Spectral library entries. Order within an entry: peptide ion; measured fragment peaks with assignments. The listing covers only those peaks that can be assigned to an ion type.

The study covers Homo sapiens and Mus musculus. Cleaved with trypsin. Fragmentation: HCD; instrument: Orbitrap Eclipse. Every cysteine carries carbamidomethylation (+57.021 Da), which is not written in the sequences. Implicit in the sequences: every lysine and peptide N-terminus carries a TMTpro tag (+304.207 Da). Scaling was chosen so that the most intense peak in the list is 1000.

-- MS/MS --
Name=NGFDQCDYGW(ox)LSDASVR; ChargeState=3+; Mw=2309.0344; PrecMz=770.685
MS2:
432.257 / 1000 (y4)
738.374 / 853 (b4)
634.316 / 842 (y6)
476.279 / 700 (b2)
623.347 / 683 (b3)
136.076 / 645 (imm Y)
1006.495 / 571 (y9)
175.119 / 482 (y1)
747.399 / 475 (y7)
931.463 / 468 (y8-H2O)
419.258 / 407 (b1)
866.432 / 395 (b5)
1141.490 / 380 (b7)
595.353 / 378 (a3)
120.081 / 345 (imm F)
466.236 / 315 (y8-H2O++)
547.284 / 224 (y5)
1169.558 / 211 (y10)
988.485 / 198 (y9-H2O)
244.093 / 195 (internal-DQ)
276.065 / 186 (internal-CD)
949.474 / 153 (y8)
305.215 / 148 (intact tag)
606.321 / 143 (b3-NH3)
257.161 / 130 (y2-NH3)
361.220 / 116 (y3)
1284.586 / 116 (y11)
158.092 / 113 (y1-NH3)
415.231 / 97 (y4-NH3)
260.103 / 96 (internal-GW(ox))
721.347 / 94 (b4-NH3)
344.193 / 80 (y3-NH3)
838.437 / 79 (a5)
274.104 / 73 (internal-SDA)
1124.464 / 72 (b7-NH3)
Est. probability: 90%

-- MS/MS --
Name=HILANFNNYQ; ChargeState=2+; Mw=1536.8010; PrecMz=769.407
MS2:
442.273 / 1000 (b1)
555.357 / 625 (b2)
668.442 / 394 (b3)
427.264 / 315 (b5++)
414.279 / 238 (a1)
739.478 / 206 (b4)
853.521 / 187 (b5)
136.076 / 182 (imm Y)
147.076 / 150 (y1)
120.081 / 134 (imm F)
527.363 / 126 (a2)
500.799 / 107 (b6++)
310.140 / 92 (y2)
262.119 / 84 (internal-NF)
305.215 / 78 (intact tag)
250.119 / 71 (internal-NY-CO)
234.124 / 70 (internal-NF-CO)
229.093 / 54 (internal-NN)
640.447 / 52 (a3)
549.308 / 43 (b7-NH3++)
186.087 / 41 (internal-AN)
1000.590 / 37 (b6)
376.162 / 35 (internal-NFN)
557.820 / 32 (b7++)
293.113 / 32 (y2-NH3)
972.594 / 30 (a6)
1114.633 / 30 (b7)
392.156 / 24 (internal-NNY)
711.484 / 23 (a4)
825.525 / 23 (a5)
299.171 / 23 (internal-LAN)
333.156 / 23 (internal-ANF)
278.114 / 21 (internal-NY)
Est. probability: 99%

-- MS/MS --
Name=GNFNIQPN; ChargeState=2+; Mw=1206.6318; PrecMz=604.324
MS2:
737.391 / 1000 (b4)
230.114 / 902 (y2)
476.279 / 475 (b2)
623.348 / 375 (b3)
213.087 / 194 (y2-NH3)
709.395 / 178 (a4)
850.474 / 173 (b5)
595.353 / 168 (a3)
120.081 / 158 (imm F)
822.480 / 153 (a5)
362.236 / 135 (b1)
305.215 / 86 (intact tag)
448.284 / 64 (a2)
340.162 / 60 (y3-H2O)
978.531 / 50 (b6)
720.364 / 45 (b4-NH3)
262.119 / 42 (internal-NF)
950.536 / 21 (a6)
961.507 / 17 (b6-NH3)
Est. probability: 99%